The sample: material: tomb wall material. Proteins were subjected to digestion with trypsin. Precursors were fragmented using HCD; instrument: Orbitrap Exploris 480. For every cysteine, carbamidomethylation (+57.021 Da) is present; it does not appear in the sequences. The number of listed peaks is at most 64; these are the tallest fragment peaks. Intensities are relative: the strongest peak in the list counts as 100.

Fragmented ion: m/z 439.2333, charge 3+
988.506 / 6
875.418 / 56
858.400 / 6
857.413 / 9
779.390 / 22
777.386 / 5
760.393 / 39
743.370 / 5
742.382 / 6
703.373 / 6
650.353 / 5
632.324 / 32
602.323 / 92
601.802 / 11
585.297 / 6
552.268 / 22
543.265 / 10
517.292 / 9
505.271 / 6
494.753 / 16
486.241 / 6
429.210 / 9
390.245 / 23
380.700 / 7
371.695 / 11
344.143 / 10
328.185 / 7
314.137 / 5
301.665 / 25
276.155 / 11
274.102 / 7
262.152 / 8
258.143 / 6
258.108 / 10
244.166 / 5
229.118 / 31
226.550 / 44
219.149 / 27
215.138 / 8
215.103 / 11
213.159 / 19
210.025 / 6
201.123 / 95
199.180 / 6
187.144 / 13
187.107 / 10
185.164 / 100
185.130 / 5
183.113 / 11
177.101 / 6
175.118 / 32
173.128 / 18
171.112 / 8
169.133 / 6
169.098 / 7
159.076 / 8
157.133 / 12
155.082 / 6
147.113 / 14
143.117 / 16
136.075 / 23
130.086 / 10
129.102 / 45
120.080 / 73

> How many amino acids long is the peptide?
The peptide is 12 residues long.

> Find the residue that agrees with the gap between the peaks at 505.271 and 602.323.
The difference is 97.052, which corresponds to proline (P), residue mass 97.053.

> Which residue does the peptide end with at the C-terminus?
Arginine (R).

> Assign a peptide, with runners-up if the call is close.
LVDLDGTPDKSR
Confidence in the match: 0.99

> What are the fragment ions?
- a2, 185.164
- internal DL-CO, 201.123
- y5, 602.323
- y8, 875.418
- y7, 760.393
- y1, 175.118
- internal DL, 229.118
- y5^2, 301.665
- y3, 390.245
- y10^2, 552.268
- b2, 213.159
- y9^2, 494.753
- y11^2, 601.802
- y7-H2O^2, 371.695
- internal VD, 215.103
- internal VD-CO, 187.107
- y10-H2O^2, 543.265
- internal DLD, 344.143
- y8-H2O^2, 429.210
- y8-H2O, 857.413
- y2, 262.152
- internal GT, 159.076
- b3, 328.185
- y7^2, 380.700
- internal DGT, 274.102
- y5-NH3, 585.297
- y7-H2O, 742.382
- y9, 988.506
- y9-NH3^2, 486.241
- y4, 505.271
- y6, 703.373
- y8-NH3, 858.400
- y7-NH3, 743.370

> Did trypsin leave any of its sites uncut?
The enzyme failed to cut after K10, giving a count of 1.